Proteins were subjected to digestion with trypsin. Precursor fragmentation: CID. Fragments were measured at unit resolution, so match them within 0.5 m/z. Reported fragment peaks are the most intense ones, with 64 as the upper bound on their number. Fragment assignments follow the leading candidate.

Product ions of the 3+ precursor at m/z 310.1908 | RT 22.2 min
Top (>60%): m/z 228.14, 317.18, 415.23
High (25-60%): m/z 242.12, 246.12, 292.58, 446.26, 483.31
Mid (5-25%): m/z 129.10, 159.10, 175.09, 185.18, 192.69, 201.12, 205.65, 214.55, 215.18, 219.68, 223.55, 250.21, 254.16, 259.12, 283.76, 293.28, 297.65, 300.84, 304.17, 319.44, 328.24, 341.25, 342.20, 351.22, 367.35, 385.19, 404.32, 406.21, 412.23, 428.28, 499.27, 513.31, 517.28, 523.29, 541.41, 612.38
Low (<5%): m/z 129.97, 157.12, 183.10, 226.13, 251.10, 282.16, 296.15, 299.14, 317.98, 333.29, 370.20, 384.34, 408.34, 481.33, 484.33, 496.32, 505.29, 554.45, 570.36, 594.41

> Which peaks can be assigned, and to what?
317.18	y3
415.23	y8++
228.14	b2
246.12	y2
446.26	y4
483.31	b5
242.12	b5++
304.17	precursor-H2O+++
175.09	y1
412.23	b4
406.21	y8-H2O++
297.65	b6-H2O++
342.20	b7++ or y7-H2O++
259.12	y5++
351.22	y7++
159.10	y3++
612.38	b6
499.27	y5-H2O
517.28	y5
157.12	y1-H2O
282.16	b3-NH3
484.33	b5 isotope

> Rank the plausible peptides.
VKALAEAAR (0.99)

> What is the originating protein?
Large ribosomal subunit protein uL18 (rplR, A6QJ76), residues 105 to 113.

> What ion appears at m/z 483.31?
The ion observed at m/z 483.31 is b5. It represents the first 5 residues (VKALA), charge 1+.

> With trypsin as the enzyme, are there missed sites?
The count is 1, after K2.